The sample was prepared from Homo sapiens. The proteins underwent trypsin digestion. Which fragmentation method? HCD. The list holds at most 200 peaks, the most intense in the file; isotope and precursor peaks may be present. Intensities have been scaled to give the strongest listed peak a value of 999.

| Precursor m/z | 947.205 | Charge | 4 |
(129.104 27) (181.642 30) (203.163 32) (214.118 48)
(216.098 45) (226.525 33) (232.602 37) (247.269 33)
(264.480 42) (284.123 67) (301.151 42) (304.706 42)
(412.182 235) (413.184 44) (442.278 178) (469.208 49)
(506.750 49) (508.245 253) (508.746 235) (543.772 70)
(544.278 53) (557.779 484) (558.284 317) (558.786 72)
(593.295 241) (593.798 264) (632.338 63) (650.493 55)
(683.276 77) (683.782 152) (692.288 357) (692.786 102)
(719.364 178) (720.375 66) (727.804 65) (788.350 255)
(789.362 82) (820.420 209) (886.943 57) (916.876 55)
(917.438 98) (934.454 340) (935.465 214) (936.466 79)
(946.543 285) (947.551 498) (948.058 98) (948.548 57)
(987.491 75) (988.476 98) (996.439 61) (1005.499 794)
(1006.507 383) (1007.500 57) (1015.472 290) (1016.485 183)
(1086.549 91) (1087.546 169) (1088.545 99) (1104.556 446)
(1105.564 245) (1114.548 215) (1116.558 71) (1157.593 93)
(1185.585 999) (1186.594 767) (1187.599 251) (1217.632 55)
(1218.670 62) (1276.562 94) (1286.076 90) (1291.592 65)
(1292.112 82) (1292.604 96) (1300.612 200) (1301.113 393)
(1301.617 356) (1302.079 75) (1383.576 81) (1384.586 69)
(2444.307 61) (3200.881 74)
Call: STRPGSSDINVAPGEQGPDQEETNTLVANTSNSNGLK selected as M+1
Chance of being right: 0.90
Close rivals: none found
Modified residues: none; Elemental formula: C153H250N48O64; Monoisotopic mass: 3783.7783 Da; Intensity explained: 75%; Backbone bonds with an ion: 11 of 36; Source protein: Proton-coupled zinc antiporter SLC30A1 (SLC30A1, Q9Y6M5); Protein positions: 167-203; Species: Homo sapiens; Measured neutral mass: 3784.791 Da (M+1 peak); Order not shown by the fragments: S1-D8, I9-N10, P13-T25, N32-K37
Matched peaks:
129.104: y1-H2O+
214.118: internal NV
216.098: internal TN
284.123: internal PGE
412.182: internal PGEQ
413.184: internal PGEQ M+1
508.245: b10++
508.746: b10++ M+1
543.772: y11-H2O++
544.278: y11-H2O++ M+1
557.779: b11++
558.284: b11++ M+1
558.786: b11++ M+2
593.295: b12++
593.798: b12++ M+1
632.338: y6+
719.364: y7+
788.350: b8+
820.420: y8+
917.438: y9-NH3+
934.454: y9+
935.465: y9+ M+1
936.466: y9+ M+2
987.491: y10-H2O+
988.476: y10-NH3+
1005.499: y10+
1006.507: y10+ M+1
1015.472: b10+
1016.485: b10+ M+1
1086.549: y11-H2O+
1087.546: y11-NH3+
1088.545: y11-NH3+ M+1
1104.556: y11+
1105.564: y11+ M+1
1114.548: b11+
1157.593: a12+
1185.585: b12+
1186.594: b12+ M+1
1187.599: b12+ M+2
1217.632: y12+
1291.592: y25-H2O++
1292.112: y25-NH3++
1292.604: y25-NH3++ M+1
1300.612: y25++
1301.113: y25++ M+1
1301.617: y25++ M+2